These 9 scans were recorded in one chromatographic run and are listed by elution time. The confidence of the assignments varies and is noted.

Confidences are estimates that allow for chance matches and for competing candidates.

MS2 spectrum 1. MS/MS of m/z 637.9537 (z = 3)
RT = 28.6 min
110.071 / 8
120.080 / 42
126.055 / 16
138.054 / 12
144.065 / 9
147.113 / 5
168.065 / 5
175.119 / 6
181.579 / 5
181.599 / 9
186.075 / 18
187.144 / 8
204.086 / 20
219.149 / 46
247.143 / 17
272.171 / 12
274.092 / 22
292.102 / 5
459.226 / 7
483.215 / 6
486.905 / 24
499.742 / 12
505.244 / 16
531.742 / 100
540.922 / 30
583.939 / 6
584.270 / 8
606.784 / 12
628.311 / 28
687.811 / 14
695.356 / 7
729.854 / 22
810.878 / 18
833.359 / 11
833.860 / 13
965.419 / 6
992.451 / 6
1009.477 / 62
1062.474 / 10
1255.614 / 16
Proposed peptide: not identified

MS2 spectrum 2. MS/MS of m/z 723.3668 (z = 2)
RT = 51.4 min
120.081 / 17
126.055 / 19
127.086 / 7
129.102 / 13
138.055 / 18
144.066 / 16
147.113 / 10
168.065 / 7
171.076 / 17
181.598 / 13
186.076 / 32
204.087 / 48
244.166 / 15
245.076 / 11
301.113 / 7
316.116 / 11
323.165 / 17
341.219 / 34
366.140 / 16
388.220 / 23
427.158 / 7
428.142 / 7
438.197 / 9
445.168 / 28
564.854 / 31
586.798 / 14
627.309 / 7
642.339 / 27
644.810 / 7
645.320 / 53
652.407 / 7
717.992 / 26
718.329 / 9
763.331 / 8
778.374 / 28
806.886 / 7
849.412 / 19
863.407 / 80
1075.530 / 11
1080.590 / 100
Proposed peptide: DEAIT[Glycan:O-HexNAc1Hex1]PLPPK
Estimated confidence: 90%
Competing matches: none in contention
Peak labels:
129.10	y1-H2O+
138.06	oxonium HexNAc fragment
144.07	oxonium HexNAc fragment
147.11	y1+
168.07	oxonium HexNAc-2H2O
186.08	oxonium HexNAc-H2O
204.09	oxonium HexNAc
244.17	y2+
245.08	b2+
316.12	b3+
341.22	y3+
366.14	oxonium HexHexNAc
627.31	b6+
642.34	Y1++
652.41	y6+
1080.59	Y0+

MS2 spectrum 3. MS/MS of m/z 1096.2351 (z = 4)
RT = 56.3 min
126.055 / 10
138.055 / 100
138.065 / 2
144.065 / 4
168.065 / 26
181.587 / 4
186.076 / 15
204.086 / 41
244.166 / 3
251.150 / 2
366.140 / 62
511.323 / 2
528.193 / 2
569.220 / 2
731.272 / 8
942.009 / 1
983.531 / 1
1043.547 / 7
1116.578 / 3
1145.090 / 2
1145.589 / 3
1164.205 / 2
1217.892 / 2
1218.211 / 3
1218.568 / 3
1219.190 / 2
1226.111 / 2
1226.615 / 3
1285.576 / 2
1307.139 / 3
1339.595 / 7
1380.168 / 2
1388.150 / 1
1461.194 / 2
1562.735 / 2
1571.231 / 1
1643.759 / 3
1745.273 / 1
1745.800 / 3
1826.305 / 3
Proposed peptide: no peptide assigned

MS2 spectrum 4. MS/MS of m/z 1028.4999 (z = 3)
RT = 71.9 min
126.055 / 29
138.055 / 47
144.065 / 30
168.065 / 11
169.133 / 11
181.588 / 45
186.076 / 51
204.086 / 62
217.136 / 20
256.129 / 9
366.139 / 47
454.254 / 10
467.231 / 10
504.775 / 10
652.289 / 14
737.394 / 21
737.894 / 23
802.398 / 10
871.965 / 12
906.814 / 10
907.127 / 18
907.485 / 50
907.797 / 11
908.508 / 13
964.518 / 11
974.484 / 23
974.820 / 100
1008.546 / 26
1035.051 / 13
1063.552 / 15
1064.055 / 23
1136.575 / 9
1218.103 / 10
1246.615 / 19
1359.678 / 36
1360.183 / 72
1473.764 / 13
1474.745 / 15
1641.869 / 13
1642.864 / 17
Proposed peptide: unidentified

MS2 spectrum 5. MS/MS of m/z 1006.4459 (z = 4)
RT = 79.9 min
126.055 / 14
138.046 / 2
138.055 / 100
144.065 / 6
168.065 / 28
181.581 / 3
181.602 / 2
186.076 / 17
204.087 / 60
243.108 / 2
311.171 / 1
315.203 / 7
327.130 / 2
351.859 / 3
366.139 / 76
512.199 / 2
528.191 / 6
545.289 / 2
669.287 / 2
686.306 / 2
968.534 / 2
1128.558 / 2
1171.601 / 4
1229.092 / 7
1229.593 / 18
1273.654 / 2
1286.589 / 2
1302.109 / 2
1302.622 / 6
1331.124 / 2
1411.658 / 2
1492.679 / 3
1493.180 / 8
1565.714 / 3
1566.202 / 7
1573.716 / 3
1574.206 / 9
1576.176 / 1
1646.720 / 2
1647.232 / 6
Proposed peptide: no peptide assigned

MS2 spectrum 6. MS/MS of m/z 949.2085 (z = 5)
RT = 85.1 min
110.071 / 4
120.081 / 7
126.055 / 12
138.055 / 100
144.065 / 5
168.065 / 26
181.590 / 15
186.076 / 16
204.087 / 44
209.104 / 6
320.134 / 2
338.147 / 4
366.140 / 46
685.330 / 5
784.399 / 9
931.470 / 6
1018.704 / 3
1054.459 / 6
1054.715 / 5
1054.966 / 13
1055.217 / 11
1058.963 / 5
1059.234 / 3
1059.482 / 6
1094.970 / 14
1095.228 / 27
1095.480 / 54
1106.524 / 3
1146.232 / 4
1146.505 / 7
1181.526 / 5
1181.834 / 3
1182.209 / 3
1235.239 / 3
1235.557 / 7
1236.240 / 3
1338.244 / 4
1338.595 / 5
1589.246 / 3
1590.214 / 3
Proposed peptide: unidentified

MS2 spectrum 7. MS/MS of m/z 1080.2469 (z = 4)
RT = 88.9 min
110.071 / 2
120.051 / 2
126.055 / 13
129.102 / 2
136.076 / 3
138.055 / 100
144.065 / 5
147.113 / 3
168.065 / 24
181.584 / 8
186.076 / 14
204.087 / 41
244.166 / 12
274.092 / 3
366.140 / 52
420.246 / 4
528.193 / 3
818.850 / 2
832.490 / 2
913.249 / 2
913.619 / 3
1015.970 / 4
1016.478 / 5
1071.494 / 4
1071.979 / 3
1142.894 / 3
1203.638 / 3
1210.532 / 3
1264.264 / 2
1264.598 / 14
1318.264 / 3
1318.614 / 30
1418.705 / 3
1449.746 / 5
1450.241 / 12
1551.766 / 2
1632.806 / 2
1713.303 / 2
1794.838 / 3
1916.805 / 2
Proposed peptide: unknown

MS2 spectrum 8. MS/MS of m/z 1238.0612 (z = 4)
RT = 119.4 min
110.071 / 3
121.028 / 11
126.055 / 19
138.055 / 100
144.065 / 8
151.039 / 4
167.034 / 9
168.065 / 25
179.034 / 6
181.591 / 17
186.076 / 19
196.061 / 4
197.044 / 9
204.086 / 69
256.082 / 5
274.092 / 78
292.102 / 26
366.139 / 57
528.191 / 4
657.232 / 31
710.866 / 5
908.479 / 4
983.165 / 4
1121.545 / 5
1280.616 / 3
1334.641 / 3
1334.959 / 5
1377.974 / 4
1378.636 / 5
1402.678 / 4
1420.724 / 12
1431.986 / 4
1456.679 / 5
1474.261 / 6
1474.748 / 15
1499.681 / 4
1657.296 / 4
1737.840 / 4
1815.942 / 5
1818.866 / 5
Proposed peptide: not identified

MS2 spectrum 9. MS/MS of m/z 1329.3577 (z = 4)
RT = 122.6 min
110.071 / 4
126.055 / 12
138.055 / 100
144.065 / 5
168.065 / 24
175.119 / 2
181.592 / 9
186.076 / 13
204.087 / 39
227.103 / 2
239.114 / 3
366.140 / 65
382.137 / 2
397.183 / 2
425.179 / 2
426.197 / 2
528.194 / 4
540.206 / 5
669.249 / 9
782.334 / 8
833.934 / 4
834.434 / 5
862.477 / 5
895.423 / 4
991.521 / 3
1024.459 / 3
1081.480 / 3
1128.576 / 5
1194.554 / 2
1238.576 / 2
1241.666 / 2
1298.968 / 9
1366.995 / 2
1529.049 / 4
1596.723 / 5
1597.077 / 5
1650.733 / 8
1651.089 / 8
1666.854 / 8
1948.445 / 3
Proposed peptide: unassigned

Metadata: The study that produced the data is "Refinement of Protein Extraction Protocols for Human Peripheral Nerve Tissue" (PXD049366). The specimen is from Homo sapiens. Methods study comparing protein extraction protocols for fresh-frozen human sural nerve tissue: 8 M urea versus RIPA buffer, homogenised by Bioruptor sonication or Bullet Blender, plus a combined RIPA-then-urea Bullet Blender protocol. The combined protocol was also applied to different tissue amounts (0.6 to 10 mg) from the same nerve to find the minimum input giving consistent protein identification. Recorded for this sample: material: sural nerve tissue, fresh frozen; extract: RIPA buffer then 8 M urea, Bullet Blender; dose: 4700 µg tissue. The sample was digested using trypsin. Fragmentation: HCD; instrument: Orbitrap Eclipse.